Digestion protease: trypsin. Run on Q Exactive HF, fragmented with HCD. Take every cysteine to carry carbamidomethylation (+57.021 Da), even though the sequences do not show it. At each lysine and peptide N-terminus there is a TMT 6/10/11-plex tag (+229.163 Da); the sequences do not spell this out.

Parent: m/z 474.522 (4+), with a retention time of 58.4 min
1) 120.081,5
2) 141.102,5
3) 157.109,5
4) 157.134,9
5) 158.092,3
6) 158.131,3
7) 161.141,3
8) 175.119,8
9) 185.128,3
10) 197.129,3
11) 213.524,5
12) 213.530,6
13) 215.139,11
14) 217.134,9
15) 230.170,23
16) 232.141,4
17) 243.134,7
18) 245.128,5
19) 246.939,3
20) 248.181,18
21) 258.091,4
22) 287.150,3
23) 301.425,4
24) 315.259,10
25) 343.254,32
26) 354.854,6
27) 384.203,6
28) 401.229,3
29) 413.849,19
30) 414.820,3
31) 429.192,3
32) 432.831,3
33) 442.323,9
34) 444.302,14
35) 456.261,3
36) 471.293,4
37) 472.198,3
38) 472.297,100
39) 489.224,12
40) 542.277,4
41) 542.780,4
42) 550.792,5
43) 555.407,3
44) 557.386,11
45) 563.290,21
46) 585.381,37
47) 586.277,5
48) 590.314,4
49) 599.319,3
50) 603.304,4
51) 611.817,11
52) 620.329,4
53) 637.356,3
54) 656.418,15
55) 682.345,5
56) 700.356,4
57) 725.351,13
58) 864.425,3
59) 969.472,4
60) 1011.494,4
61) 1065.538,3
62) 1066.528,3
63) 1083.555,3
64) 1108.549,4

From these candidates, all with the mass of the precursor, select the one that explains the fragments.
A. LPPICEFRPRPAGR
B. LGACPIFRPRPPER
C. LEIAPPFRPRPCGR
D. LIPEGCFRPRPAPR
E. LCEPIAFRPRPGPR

The answer is C. How many b and y ions does each candidate match? 3 for A, 2 for B, 8 for C, 2 for D and 2 for E.

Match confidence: 99%
Assigned peaks: 120.081 imm F | 157.109 y1-H2O | 157.134 IA-CO internal | 158.092 y1-NH3 | 175.119 y1 | 185.128 IA internal | 215.139 EI-CO internal | 217.134 PF-CO internal | 230.170 whole tag | 232.141 y2 | 243.134 EI internal | 245.128 PF internal | 258.091 PC internal | 315.259 a1 | 343.254 b1 | 401.229 PFR internal | 444.302 a2 | 472.198 y4-NH3 | 472.297 b2 | 489.224 y4 | 557.386 a3 | 563.290 y9-NH3++ | 585.381 b3 | 611.817 y10-NH3++ | 620.329 y10++ | 656.418 b4 | 725.351 y6-NH3